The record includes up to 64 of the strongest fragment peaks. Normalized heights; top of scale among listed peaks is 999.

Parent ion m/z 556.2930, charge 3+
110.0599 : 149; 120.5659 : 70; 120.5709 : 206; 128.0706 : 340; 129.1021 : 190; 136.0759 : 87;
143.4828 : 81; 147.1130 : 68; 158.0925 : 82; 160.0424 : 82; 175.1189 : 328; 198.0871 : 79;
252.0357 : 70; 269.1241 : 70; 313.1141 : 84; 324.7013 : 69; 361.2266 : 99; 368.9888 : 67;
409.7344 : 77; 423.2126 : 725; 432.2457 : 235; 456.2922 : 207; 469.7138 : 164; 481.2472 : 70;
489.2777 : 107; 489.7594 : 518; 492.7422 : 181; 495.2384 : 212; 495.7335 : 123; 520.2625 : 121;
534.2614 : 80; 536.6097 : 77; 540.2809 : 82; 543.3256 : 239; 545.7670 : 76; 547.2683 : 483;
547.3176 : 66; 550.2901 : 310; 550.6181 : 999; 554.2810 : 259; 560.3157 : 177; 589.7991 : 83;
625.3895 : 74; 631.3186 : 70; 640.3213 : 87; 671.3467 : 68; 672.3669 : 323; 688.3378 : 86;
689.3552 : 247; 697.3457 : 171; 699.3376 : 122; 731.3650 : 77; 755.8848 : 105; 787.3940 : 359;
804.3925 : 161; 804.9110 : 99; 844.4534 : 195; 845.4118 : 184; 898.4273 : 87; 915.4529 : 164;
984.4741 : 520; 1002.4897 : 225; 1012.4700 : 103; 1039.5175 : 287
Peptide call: RLLAH[+57.0215]TNDEATNVR
Conf.: medium
Could also be: [+57.0215]-RLLAHTNDEATNVR [very low]
Peaks accounted for under the best match: 550.6181 precursor-NH3+++ | 489.7594 b8++ | 175.1189 y1 | 550.2901 precursor-H2O+++ | 554.2810 b9++ | 689.3552 y6 | 432.2457 b7++ | 560.3157 y5 | 697.3457 b12++ | 804.3925 y7 | 699.3376 y12++ | 489.2777 y4 | 755.8848 y13++ | 640.3213 b11++ | 688.3378 b12-H2O++ | 589.7991 b10++ | 158.0925 y1-NH3 | 545.7670 b9-NH3++ | 481.2472 b8-NH3++ | 631.3186 b11-H2O++ | 324.7013 b5++ | 671.3467 y6-H2O

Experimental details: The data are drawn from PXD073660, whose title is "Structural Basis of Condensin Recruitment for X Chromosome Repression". This one is from Caenorhabditis elegans. Experimental condition: treatment: BS3 cross-linking; dose: 0.5 mM BS3; extract: in-gel trypsin digest of cross-linked bands. Peptides were generated by digestion with trypsin. Data acquired on Orbitrap Ascend.